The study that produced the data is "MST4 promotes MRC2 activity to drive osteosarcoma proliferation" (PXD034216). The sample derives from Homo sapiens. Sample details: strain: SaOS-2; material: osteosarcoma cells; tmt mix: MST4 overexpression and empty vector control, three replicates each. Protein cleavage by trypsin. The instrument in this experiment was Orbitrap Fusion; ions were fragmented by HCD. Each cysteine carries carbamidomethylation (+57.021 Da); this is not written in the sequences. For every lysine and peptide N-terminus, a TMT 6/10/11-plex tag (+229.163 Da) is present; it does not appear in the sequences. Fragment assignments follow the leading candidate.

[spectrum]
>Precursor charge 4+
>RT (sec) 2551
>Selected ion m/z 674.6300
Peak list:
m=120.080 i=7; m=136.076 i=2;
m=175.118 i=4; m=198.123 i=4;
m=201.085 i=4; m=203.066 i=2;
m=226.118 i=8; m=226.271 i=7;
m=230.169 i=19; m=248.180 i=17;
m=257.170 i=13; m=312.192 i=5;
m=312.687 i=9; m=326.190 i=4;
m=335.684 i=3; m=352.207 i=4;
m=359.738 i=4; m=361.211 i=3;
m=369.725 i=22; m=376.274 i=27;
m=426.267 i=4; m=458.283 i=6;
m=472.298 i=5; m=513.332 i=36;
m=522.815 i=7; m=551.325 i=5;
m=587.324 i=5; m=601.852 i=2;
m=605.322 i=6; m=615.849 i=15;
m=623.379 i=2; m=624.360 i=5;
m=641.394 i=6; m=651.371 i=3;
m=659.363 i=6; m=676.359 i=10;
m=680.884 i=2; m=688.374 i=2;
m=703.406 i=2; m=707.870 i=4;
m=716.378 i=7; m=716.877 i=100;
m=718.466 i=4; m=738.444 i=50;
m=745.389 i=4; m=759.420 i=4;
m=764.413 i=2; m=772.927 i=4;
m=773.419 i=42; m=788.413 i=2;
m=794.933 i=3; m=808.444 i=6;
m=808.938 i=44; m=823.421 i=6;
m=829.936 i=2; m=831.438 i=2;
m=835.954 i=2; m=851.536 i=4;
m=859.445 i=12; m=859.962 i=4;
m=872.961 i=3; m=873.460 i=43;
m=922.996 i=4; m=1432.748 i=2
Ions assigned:
PQ-CO internal 198.123
AE internal 201.085
SD internal 203.066
PQ internal 226.118
tag ion 230.169
y2++ 257.170
y3-NH3++ 312.687
b2++ 359.738
b1 361.211
y4++ 369.725
y1 376.274
y5++ 426.267
y2 513.332
b6++ 522.815
b7++ 551.325
b8++ 615.849
y9-H2O++ 623.379
y3-NH3 624.360
y3 641.394
b9++ 659.363
b10-H2O++ 707.870
b10++ 716.877
b2 718.466
y4 738.444
b11-H2O++ 764.413
b11++ 773.419
b12++ 808.938
b13++ 873.460
b14++ 922.996
b10 1432.748
Best match: MKPGATGESDLAEVLPQHK
Reliability: near certain
Modifications: only the fixed ones; Calculated mass: 2694.4983 Da; Share of listed intensity explained: 75%; Bond coverage: 15 of 18; Organism: Homo sapiens